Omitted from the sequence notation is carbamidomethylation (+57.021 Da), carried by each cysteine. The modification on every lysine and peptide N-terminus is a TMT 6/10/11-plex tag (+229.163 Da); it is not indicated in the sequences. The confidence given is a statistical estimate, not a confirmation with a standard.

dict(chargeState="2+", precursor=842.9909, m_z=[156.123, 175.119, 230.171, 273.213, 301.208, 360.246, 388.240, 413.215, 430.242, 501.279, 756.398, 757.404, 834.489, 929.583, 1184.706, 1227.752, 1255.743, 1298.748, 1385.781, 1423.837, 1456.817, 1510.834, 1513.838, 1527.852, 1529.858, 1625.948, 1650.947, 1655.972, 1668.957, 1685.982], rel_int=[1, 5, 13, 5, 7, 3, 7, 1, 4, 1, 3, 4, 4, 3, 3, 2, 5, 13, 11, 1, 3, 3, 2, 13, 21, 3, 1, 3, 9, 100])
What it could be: {"ASPSKPASAPASR": "confident"}
PTMs: only the fixed ones
Elemental formula: C67[13C]8H127N19[15N]2O22
Theoretical neutral mass: 1683.9674 Da
Precursor mass error: -0.1 ppm
Matched intensity: 25%
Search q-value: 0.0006
Taxon: Homo sapiens
Observed mass: 1683.967 Da
Order not fixed by the main ion series: P3-K5, P6-S8, P10-A11
Peaks accounted for: 175.12 (y1+) | 430.24 (y4+) | 501.28 (y5+) | 756.40 (y8+) | 301.21 (b1+) | 388.24 (b2+) | 929.58 (b5+) | 1184.71 (b8+) | 1255.74 (b9+) | 1423.84 (b11+) | 413.22 (y4-NH3+) | 273.21 (a1+) | 360.25 (a2+) | 1227.75 (a9+) | 230.17 (whole tag)

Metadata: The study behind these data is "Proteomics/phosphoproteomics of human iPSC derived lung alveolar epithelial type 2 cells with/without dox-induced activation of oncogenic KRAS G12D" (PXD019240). The sample material stems from Homo sapiens. Cleaved with trypsin. Recorded on Q Exactive HF-X. Fragment peaks have been charge-reduced to 1+ wherever their charge could be determined.